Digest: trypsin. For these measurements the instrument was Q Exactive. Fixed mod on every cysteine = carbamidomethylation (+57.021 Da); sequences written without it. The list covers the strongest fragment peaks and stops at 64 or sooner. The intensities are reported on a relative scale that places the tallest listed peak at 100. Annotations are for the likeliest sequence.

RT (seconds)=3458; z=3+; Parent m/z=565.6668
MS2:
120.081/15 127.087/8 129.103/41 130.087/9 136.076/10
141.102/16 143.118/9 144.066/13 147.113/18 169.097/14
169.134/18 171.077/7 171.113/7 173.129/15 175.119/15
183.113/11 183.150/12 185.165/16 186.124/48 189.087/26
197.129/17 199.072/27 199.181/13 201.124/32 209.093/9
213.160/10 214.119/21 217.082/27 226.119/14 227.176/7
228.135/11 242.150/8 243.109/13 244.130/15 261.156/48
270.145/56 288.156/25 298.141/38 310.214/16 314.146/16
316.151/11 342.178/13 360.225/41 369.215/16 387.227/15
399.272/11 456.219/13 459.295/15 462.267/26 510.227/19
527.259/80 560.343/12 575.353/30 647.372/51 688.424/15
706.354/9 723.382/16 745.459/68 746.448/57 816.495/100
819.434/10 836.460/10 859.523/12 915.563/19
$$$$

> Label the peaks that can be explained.
147.11 is y1 +K, 261.16 is y2 +N, 360.23 is y3 +V, 459.30 is y4 +V, 560.34 is y5 +T, 647.37 is y6 +S, 746.45 is y7 +V, 859.52 is y8 +I, 214.12 is b2 +NV, 342.18 is b3 +Q, 456.22 is b4 +N, 527.26 is b5 +A, 723.38 is b7 +PV, 836.46 is b8 +L, 129.10 is y1-H2O, 130.09 is y1-NH3, 244.13 is y2-NH3, 510.23 is b5-NH3, 706.35 is b7-NH3, 819.43 is b8-NH3, 186.12 is a2, 270.15 is internal-VST-H2O, 288.16 is internal-VST, 310.21 is internal-PVL, 314.15 is internal-QNA, 387.23 is internal-VSTV

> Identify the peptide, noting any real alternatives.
{"NVQNAPVLIVSTVVNK": "99%"}
Probable second peptide in the scan: DTVAGLISLSR, charge 2, m/z 566.32; its peaks: 175.12 is y1, 217.08 is b2, 316.15 is b3, 462.27 is y4, 575.35 is y5, 745.46 is y7, 816.50 is y8, 915.56 is y9